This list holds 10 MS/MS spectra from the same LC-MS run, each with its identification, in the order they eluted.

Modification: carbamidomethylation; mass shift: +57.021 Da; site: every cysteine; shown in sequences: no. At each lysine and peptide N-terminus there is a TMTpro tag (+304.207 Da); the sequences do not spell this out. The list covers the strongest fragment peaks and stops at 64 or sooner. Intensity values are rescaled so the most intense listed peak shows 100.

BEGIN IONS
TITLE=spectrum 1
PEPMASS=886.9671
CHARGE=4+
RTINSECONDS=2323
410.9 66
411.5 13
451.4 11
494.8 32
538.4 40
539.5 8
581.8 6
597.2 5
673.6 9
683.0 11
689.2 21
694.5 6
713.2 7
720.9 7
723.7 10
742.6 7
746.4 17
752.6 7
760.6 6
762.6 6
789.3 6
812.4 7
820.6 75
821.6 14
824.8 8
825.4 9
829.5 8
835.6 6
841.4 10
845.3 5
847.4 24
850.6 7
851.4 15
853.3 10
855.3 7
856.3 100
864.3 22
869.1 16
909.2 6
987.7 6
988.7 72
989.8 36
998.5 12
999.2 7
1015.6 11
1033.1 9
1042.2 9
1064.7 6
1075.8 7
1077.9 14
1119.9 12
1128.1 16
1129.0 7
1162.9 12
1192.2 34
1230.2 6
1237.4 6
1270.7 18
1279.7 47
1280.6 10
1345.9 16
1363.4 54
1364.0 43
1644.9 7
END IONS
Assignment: TEIKEEEDQPSTSATQSSPAPGQSK
Confidence: 99%
Ions assigned: 410.9 -> y5^2+ | 451.4 -> y1 | 494.8 -> y7^2+ | 538.4 -> y2 | 539.5 -> y2 isotope | 581.8 -> y9^2+ | 723.7 -> y4 | 820.6 -> y5 | 821.6 -> y5 isotope | 856.3 -> b9^2+ | 909.2 -> y16-H2O^2+ | 988.7 -> y7 | 989.8 -> y7 isotope | 998.5 -> b12^2+ or y23-H2O^3+ | 1033.1 -> b13-H2O^2+ | 1042.2 -> b13^2+ | 1075.8 -> y8 | 1077.9 -> b14^2+ | 1128.1 -> b15^2+ | 1162.9 -> y9 | 1192.2 -> b16^2+ | 1363.4 -> b20^2+

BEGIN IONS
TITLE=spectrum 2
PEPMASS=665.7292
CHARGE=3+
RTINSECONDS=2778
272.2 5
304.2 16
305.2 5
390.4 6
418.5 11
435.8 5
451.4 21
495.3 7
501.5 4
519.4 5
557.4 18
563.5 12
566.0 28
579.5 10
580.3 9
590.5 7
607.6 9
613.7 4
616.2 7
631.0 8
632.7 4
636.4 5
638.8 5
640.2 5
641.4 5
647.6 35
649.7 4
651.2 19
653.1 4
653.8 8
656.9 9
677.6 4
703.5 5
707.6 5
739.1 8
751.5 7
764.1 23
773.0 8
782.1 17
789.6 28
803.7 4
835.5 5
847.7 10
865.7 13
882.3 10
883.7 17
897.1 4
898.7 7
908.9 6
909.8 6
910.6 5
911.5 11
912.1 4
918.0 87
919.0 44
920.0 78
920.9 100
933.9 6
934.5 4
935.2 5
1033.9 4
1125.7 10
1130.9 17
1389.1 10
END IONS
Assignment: LTASSTPPTLDRK
Confidence: 99%
Ions assigned: 304.2 -> y2^2+ | 390.4 -> a1 | 418.5 -> b1 | 451.4 -> y1 | 501.5 -> b2-H2O | 519.4 -> b2 | 566.0 -> y7^2+ | 607.6 -> y2 | 651.2 -> y9-H2O^2+ | 677.6 -> b4 | 703.5 -> y10^2+ | 739.1 -> y11^2+ | 764.1 -> b12-H2O^2+ | 773.0 -> b12^2+ | 789.6 -> y12^2+ | 835.5 -> y4 | 847.7 -> b6-H2O | 865.7 -> b6 | 1033.9 -> y6 | 1130.9 -> y7 | 1389.1 -> b11

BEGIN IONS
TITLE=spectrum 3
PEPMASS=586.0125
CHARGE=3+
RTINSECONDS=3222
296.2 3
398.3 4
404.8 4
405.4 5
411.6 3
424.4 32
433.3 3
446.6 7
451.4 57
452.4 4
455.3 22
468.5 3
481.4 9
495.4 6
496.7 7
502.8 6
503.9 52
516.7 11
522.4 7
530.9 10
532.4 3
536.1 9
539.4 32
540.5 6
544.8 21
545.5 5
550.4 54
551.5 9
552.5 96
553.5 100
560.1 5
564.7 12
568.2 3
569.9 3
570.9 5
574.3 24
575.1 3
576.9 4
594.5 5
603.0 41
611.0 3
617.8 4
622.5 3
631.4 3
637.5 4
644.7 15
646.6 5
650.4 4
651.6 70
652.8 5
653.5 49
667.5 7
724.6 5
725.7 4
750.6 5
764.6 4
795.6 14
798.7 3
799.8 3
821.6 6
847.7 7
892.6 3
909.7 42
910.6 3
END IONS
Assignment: QSFQNPVVTK
Confidence: 99%
Ions assigned: 405.4 -> a1 | 424.4 -> y5^2+ | 451.4 -> y1 | 452.4 -> y1 isotope | 455.3 -> b5^2+ | 481.4 -> y6^2+ | 503.9 -> b6^2+ | 545.5 -> y7^2+ | 552.5 -> y2 | 553.5 -> b7^2+ | 603.0 -> b8^2+ | 644.7 -> b9-H2O^2+ | 650.4 -> b3-NH3 | 651.6 -> y3 | 652.8 -> y3 isotope | 653.5 -> b9^2+ | 667.5 -> b3 | 750.6 -> y4 | 795.6 -> b4 | 847.7 -> y5 | 909.7 -> b5 | 910.6 -> b5 isotope

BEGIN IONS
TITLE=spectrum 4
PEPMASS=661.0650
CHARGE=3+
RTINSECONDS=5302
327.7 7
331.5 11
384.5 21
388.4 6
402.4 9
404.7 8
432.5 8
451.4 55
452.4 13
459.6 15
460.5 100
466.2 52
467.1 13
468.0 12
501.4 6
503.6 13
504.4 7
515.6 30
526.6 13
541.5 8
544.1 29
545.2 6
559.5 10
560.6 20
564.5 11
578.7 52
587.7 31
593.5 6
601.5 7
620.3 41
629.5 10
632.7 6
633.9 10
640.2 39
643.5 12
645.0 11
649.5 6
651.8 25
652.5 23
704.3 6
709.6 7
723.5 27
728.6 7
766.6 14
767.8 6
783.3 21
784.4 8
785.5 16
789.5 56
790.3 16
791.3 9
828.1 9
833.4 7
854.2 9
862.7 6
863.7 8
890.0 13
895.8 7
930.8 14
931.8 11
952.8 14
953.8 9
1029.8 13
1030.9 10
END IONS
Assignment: VHILYVGSM[Oxidation]PLK
Confidence: 99%
Ions assigned: 331.5 -> y3^2+ | 384.5 -> b4^2+ | 451.4 -> y1 | 452.4 -> y1 isotope | 466.2 -> b5^2+ | 515.6 -> b6^2+ | 526.6 -> y7^2+ | 541.5 -> b2 | 544.1 -> b7^2+ | 564.5 -> y2 | 578.7 -> b8-H2O^2+ | 587.7 -> b8^2+ | 643.5 -> y3-H2O | 709.6 -> b10^2+ | 789.5 -> y11^2+ | 895.8 -> y5 | 930.8 -> b5 | 952.8 -> y6 | 953.8 -> y6 isotope | 1029.8 -> b6 | 1030.9 -> b6 isotope

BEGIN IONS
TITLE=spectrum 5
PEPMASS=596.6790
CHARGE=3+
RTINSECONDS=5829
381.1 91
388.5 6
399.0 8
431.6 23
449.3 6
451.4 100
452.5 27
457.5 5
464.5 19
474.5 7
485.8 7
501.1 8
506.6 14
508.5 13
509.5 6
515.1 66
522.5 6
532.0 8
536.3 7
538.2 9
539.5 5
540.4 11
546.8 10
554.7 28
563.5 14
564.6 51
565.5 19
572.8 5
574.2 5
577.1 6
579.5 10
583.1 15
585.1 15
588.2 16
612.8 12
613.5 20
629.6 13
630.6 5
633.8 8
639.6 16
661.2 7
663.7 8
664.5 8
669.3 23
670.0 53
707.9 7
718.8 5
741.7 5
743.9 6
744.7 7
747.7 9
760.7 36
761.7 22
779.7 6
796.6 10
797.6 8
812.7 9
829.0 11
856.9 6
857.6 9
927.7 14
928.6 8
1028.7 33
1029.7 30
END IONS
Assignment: TNEFMTPVLK
Confidence: 99%
Ions assigned: 381.1 -> y4^2+ | 431.6 -> y5^2+ | 451.4 -> y1 | 452.5 -> y1 isotope | 464.5 -> b5^2+ | 515.1 -> b6^2+ | 563.5 -> b7^2+ | 564.6 -> y2 | 565.5 -> y2 isotope | 663.7 -> y3 | 760.7 -> y4 | 761.7 -> y4 isotope | 796.6 -> b4 | 927.7 -> b5 | 928.6 -> b5 isotope | 1028.7 -> b6

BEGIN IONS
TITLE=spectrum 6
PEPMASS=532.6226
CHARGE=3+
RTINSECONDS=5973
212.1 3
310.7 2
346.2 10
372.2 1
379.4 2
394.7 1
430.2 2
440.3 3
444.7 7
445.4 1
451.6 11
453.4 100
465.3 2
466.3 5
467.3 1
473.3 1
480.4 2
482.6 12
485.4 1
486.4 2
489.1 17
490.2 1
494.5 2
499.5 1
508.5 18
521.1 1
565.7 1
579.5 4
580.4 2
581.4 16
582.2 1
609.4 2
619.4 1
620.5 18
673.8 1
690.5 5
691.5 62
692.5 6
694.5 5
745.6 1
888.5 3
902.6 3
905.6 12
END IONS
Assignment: ALMAPNLDSFGR
Confidence: 99%
Ions assigned: 379.4 -> y3 | 451.6 -> b6^2+ | 453.4 -> y8^2+ | 466.3 -> y4 | 467.3 -> y4 isotope | 489.1 -> y9^2+ | 508.5 -> b7^2+ | 581.4 -> y5 | 582.2 -> y5 isotope | 620.5 -> b3 | 691.5 -> b4 | 692.5 -> b4 isotope | 694.5 -> y6 | 888.5 -> y8-NH3 | 902.6 -> b6 | 905.6 -> y8

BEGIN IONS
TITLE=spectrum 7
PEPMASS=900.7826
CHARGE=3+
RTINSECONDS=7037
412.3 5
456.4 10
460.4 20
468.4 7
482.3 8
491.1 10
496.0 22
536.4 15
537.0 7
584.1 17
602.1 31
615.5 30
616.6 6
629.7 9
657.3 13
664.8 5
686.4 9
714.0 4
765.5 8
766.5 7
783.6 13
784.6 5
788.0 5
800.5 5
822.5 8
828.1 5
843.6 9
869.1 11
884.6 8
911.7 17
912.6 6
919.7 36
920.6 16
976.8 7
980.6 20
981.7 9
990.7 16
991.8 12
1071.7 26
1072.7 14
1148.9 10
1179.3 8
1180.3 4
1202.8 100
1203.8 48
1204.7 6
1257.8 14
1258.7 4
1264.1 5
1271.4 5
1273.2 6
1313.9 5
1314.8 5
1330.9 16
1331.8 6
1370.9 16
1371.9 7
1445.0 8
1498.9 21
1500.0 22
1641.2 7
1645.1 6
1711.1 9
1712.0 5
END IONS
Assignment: YFPAQCWLQPDAPGPGEHGLR
Confidence: 99%
Ions assigned: 456.4 -> b5^2+ | 460.4 -> y9^2+ | 468.4 -> b1 | 496.0 -> y10^2+ | 602.1 -> y12^2+ | 615.5 -> b2 | 616.6 -> b2 isotope | 629.7 -> b7^2+ | 765.5 -> y7 | 783.6 -> b4 | 784.6 -> b4 isotope | 822.5 -> y8 | 911.7 -> b5 | 912.6 -> b5 isotope | 919.7 -> y9 | 920.6 -> y9 isotope | 990.7 -> y10 | 991.8 -> y10 isotope | 1071.7 -> b6 | 1072.7 -> b6 isotope | 1202.8 -> y12 | 1203.8 -> y12 isotope | 1257.8 -> b7 | 1258.7 -> b7 isotope | 1264.1 -> b20^2+ | 1330.9 -> y13 | 1331.8 -> y13 isotope | 1370.9 -> b8 | 1371.9 -> b8 isotope | 1498.9 -> b9 | 1500.0 -> b9 isotope | 1711.1 -> b11 | 1712.0 -> b11 isotope

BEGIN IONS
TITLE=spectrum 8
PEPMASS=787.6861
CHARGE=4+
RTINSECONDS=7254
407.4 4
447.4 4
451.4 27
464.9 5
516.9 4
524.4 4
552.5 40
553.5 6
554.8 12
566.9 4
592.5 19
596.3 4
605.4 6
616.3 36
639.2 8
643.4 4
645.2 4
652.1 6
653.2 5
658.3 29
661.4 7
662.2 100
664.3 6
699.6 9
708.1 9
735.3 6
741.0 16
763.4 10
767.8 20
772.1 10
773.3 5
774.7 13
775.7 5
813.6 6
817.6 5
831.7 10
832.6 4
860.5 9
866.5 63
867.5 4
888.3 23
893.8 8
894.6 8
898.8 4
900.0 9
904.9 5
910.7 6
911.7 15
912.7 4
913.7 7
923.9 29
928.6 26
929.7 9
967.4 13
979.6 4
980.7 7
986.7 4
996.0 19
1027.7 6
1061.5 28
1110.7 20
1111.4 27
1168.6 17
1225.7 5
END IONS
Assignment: GQTEGKIPELLASGMVDNM[Oxidation]TK
Confidence: 99%
Ions assigned: 407.4 -> y4^2+ | 451.4 -> y1 | 464.9 -> y5^2+ | 552.5 -> y2 | 553.5 -> y2 isotope | 652.1 -> y9^2+ | 662.2 -> b7^2+ | 699.6 -> y3 | 813.6 -> y4 | 831.7 -> b10^2+ | 888.3 -> b11^2+ | 910.7 -> y5-H2O | 913.7 -> y14^2+ | 923.9 -> b12^2+ | 928.6 -> y5 | 929.7 -> y5 isotope | 967.4 -> b13^2+ | 996.0 -> b14^2+ | 1027.7 -> y6 | 1061.5 -> b15^2+ | 1110.7 -> b16^2+ | 1168.6 -> b17^2+

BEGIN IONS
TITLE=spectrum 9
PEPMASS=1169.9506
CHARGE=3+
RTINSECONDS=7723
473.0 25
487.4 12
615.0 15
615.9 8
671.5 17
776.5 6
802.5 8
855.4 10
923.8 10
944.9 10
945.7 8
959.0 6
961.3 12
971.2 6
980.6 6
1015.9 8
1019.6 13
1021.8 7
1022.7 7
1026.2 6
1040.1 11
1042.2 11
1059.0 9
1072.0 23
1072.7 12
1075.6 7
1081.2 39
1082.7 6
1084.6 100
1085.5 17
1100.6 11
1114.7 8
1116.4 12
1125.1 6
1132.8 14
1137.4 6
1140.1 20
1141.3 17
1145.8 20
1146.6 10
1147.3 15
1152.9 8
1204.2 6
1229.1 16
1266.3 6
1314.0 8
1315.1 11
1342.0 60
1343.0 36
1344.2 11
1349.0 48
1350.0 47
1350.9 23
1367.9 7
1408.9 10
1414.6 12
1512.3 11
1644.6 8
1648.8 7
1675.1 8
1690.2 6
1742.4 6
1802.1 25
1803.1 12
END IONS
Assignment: RVVLGDGVQLPPGDYSTTPGGTLFSTTPGGTR
Confidence: 90%
Ions assigned: 473.0 -> b6^2+ | 487.4 -> y5 | 615.0 -> b9^2+ | 671.5 -> y7-H2O or b10^2+ | 923.8 -> y9 | 944.9 -> b6 | 1072.0 -> b18-H2O^2+ | 1229.1 -> b9 | 1314.0 -> a10 | 1342.0 -> b10 | 1343.0 -> b10 isotope | 1349.0 -> y14 | 1350.0 -> y14 isotope | 1690.2 -> b14-H2O

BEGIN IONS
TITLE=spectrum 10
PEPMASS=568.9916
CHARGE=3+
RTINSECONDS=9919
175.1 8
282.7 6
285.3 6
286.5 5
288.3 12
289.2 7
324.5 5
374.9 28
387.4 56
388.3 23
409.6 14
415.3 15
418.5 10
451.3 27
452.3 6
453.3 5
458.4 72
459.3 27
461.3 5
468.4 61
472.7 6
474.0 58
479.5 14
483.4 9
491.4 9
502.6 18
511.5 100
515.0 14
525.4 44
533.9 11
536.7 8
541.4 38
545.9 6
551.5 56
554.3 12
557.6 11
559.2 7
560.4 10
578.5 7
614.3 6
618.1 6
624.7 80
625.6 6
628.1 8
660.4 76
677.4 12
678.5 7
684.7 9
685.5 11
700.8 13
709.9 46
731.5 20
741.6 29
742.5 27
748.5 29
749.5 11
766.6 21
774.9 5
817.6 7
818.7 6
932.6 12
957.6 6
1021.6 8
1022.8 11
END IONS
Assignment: DAWASEGLLAVLR
Confidence: 99%
Ions assigned: 175.1 -> y1 | 288.3 -> y2 | 387.4 -> y3 | 418.5 -> b5^2+ | 458.4 -> y4 | 459.3 -> y4 isotope | 474.0 -> b6-H2O^2+ | 479.5 -> y9^2+ | 491.4 -> b2 | 502.6 -> b7-H2O^2+ | 511.5 -> b7^2+ | 515.0 -> y10^2+ | 624.7 -> b9^2+ | 677.4 -> b3 | 678.5 -> b3 isotope | 684.7 -> y6 | 741.6 -> y7 | 748.5 -> b4 | 749.5 -> b4 isotope | 817.6 -> b5-H2O | 957.6 -> y9 | 1021.6 -> b7

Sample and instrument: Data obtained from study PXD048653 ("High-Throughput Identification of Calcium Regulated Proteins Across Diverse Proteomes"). Source species: Homo sapiens. Sample conditions: strain: HEK293T; material: cell lysate, soluble fraction after heating; treatment: thermal gradient 42-62 °C (PISA). Digestion was done with trypsin. Fragmentation was carried out by CID, with Orbitrap Eclipse as the instrument. Fragment masses are of low resolution, good to about 0.5 m/z.